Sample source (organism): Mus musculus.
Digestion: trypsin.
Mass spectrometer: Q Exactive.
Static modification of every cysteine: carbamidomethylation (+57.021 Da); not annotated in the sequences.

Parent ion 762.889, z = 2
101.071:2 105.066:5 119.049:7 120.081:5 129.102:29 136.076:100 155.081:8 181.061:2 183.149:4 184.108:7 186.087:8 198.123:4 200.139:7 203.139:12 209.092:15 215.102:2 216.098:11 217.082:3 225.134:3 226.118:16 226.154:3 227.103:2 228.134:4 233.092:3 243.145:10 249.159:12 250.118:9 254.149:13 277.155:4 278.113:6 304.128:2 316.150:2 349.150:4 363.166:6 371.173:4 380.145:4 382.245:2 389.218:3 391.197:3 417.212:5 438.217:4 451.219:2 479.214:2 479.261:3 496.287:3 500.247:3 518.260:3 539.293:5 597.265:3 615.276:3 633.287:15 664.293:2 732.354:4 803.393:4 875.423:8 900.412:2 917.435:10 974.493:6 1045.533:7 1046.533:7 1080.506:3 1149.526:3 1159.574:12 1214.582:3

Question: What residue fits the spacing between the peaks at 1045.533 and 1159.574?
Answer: Observed difference: 114.041. Matching residue: asparagine (N). Residue mass: 114.043.

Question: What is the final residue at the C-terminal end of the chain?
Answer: Alanine, i.e. A.

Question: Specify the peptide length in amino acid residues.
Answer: 14 residues in total.

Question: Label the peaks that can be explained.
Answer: y2 +LA 203.14, b2 +NK 243.15, b5 +PGV 496.29, b8 +YTD 875.42, b8^2 438.22, b9 +V 974.49, b10 +A 1045.53, b11 +N 1159.57, b2-18 225.13, b2-17 226.12, b5-17 479.26, int. PGV 254.15, int. TDV 316.15, int. ANY 349.15, int. YTD 380.15, int. KPGV 382.25, int. NYL 391.20, int. PGVY 417.21, int. VYTD 479.21, int. PGVYT 518.26, int. PGVYTD 633.29, Imm-Y 136.08, b10 iso1 1046.53

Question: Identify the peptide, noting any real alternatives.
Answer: NKPGVYTDVANYLA
Posterior probability: 99%